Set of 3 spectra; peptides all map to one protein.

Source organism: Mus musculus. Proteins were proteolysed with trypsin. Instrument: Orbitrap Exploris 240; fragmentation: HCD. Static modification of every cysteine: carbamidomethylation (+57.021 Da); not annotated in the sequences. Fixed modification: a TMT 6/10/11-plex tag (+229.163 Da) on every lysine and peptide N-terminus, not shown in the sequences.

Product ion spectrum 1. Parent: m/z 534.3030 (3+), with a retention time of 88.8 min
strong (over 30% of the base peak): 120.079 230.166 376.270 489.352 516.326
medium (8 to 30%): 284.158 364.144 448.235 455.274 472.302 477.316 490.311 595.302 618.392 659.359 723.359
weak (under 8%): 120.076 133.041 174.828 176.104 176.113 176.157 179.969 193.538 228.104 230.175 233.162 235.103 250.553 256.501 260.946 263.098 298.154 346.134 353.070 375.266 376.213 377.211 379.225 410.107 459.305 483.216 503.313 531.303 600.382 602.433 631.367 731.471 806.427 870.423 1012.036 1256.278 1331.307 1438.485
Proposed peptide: M[Oxidation]AFQFIELK
Confidence: 99%
Peak labels:
m/z 376.270: y1
m/z 230.166: whole tag
m/z 120.079: imm(F)
m/z 489.352: y2
m/z 618.392: y3
m/z 723.359: b4
m/z 595.302: b3
m/z 659.359: b4-64
m/z 448.235: b2
m/z 600.382: y3-18
m/z 806.427: b5-64
m/z 870.423: b5
m/z 731.471: y4
m/z 531.303: b3-64

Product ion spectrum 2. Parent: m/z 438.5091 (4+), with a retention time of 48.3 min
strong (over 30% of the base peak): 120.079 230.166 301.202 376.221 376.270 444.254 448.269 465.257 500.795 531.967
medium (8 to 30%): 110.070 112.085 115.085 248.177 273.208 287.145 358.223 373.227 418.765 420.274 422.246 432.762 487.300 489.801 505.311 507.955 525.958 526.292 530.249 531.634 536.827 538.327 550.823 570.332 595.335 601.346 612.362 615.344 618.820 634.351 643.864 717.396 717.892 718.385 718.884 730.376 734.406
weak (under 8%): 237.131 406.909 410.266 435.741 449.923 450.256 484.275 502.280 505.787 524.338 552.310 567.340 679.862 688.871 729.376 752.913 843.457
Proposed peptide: AFFRLPREEK
Confidence: 99%
Peak labels:
m/z 120.079: imm(F)
m/z 230.166: whole tag
m/z 444.254: y5^2
m/z 448.269: b2
m/z 376.270: y1
m/z 376.221: b4^2
m/z 301.202: b1
m/z 500.795: y6^2
m/z 505.311: y2
m/z 734.406: b4-17
m/z 634.351: y3
m/z 570.332: y7-17^2
m/z 643.864: y8-17^2
m/z 717.892: y9-17^2+i
m/z 717.396: y9-17^2
m/z 550.823: b7-17^2
m/z 595.335: b3
m/z 432.762: b5^2
m/z 487.300: y2-18
m/z 420.274: a2
m/z 112.085: imm(R-17)
m/z 615.344: b8-17^2
m/z 373.227: b7^3
m/z 273.208: a1
m/z 435.741: y5-17^2
m/z 484.275: y9^3
m/z 567.340: a3
m/z 679.862: b9-17^2

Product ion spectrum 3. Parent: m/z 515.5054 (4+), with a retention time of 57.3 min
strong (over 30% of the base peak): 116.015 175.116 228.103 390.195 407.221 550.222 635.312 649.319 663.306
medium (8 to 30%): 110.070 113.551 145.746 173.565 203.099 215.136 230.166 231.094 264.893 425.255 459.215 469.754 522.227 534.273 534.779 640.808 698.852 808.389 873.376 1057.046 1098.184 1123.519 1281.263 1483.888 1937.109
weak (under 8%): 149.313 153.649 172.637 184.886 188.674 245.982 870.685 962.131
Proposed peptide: CCLVTEEIERDLHR
Confidence: 99%
Peak labels:
m/z 550.222: b2
m/z 649.319: y10^2
m/z 175.116: y1
m/z 663.306: b3
m/z 635.312: a3
m/z 390.195: b1
m/z 522.227: a2
m/z 110.070: imm(H)
m/z 425.255: y3
m/z 698.852: y11^2
m/z 534.273: y8^2
m/z 534.779: y8^2+i
m/z 808.389: y6-17
m/z 203.099: TE-28 internal
m/z 231.094: TE internal
m/z 640.808: y10-17^2
m/z 230.166: whole tag
m/z 469.754: y7^2

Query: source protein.
TBC1 domain family member 8 (Tbc1d8, Q9Z1A9).

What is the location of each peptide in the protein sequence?
AFFRLPREEK (289-298), MAFQFIELK (370-378), CCLVTEEIERDLHR (542-555).

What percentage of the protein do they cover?
They cover 33 of 1134 residues (3%).